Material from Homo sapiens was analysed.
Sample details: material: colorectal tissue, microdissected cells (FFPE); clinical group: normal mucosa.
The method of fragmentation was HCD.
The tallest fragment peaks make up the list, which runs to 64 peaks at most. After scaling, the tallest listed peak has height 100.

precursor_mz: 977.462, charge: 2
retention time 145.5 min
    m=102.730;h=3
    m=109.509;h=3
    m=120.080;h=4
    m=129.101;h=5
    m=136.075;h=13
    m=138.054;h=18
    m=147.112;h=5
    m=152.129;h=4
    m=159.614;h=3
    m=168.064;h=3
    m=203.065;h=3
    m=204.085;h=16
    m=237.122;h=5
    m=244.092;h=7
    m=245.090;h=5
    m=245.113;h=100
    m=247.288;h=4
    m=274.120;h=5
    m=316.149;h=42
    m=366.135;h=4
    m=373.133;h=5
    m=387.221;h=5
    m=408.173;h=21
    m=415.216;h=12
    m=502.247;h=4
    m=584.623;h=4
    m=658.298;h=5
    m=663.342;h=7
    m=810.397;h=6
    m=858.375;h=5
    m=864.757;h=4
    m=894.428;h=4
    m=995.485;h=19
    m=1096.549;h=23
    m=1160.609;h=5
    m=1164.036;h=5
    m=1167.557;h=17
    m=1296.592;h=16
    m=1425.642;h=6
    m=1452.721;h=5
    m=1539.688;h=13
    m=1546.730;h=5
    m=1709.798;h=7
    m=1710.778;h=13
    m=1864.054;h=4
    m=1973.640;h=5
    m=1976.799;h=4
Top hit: SDLVNEEATGQFRVYPE
Estimated confidence: 0.99
Alternatives: none
Modified residues: none
Elemental formula: C85H128N22O31
Calculated monoisotopic mass: 1952.9116 Da
Cleavages seen: 12 of 16
Protein: Cell adhesion molecule CEACAM5 (CEACAM5, P06731)
Species: Homo sapiens
Peak assignments: 120.080 is immonium F; 136.075 is immonium Y; 203.065 is b2+; 244.092 is int NE; 245.113 is y2+; 316.149 is b3+; 373.133 is int NEE; 387.221 is a4+; 408.173 is y3+; 415.216 is b4+; 658.298 is b6+; 663.342 is y5+; 810.397 is y6+; 858.375 is b8+; 995.485 is y8+; 1096.549 is y9+; 1167.557 is y10+; 1296.592 is y11+; 1425.642 is y12+; 1539.688 is y13+; 1546.730 is b14+; 1709.798 is b15+